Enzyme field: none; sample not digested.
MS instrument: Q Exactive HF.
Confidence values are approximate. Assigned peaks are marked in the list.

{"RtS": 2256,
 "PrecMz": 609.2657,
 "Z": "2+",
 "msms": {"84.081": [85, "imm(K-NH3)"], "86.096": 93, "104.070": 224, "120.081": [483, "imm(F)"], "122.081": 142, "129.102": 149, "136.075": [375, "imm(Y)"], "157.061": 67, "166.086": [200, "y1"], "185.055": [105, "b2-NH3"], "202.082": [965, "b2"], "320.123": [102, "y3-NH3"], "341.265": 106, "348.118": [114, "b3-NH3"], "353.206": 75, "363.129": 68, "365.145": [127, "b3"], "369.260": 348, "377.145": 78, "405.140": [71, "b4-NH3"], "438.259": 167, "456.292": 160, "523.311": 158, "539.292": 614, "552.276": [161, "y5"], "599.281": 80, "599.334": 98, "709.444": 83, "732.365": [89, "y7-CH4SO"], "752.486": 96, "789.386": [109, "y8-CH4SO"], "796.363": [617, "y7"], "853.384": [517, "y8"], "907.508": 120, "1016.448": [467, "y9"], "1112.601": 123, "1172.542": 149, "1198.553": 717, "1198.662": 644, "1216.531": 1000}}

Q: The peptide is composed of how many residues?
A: Its length is 11 residues.

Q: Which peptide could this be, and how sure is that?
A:
* SNYGPM[+15.9949]KSGNF: high, 99%

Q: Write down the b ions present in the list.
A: b2 and b3.